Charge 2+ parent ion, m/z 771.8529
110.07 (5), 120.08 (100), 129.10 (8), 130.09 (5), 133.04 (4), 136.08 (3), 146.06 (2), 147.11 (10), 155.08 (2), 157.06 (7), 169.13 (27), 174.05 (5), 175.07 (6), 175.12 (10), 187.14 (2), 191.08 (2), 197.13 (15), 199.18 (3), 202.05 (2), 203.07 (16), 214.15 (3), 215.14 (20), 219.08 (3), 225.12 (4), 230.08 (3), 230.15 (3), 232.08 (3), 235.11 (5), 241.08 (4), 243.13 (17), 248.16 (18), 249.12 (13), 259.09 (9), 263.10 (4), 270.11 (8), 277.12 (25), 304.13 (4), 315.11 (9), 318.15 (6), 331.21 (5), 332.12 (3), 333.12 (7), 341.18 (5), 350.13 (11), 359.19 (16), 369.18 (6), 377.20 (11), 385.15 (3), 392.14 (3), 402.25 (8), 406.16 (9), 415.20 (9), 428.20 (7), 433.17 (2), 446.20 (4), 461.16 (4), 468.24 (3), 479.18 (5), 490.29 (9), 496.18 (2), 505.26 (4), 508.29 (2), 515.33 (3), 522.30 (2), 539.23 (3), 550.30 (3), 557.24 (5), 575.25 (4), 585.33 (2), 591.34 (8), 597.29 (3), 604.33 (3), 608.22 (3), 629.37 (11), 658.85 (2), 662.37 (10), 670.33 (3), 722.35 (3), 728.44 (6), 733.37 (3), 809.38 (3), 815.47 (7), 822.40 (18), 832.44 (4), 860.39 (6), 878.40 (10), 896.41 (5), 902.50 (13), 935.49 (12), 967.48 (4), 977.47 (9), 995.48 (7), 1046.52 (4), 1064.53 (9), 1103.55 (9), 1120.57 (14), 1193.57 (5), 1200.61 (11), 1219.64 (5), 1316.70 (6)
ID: SDFEELC(+57.02)ATIETK
Confidence: 99%
Modifications: carbamidomethylation on C7; Monoisotopic mass: 1541.6919 Da; Mass error: -0.4 ppm; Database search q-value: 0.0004; From protein: Cysteine protease (LOC118273321, A0A2H1WGE5); Taxon: Spodoptera frugiperda
Labelled peaks:
- y1, 147.11
- y2, 248.16
- y3, 377.20
- y4, 490.29
- y5, 591.34
- y6, 662.37
- y7, 822.40
- y8, 935.49
- y8 2+, 468.24
- y9, 1064.53
- y10, 1193.57
- y10 2+, 597.29
- b2, 203.07
- b3, 350.13
- b4, 479.18
- b5, 608.22
- y1-H2O, 129.10
- y1-NH3, 130.09
- y2-H2O, 230.15
- y3-H2O, 359.19
- y9-H2O, 1046.52
- b3-H2O, 332.12
- b4-H2O, 461.16
- a2, 175.07
- int. C(+57.02)AT-H2O, 315.11
- int. C(+57.02)AT, 333.12
- int. FEE, 406.16
- int. LC(+57.02)AT, 446.20
- Imm-F, 120.08
- Imm-C(cam), 133.04

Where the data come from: Species listed for the study: Spodoptera frugiperda and Trichoplusia ni. Sample conditions: strain: Sf21; material: cells; extract: tryptic peptides, high pH reversed-phase prefractionated; method: MaxQuant Andromeda peak list, HCD FTMS. Proteolysis: trypsin. Multiply charged fragments may be listed at their singly charged m/z, since the data were charge-deconvoluted.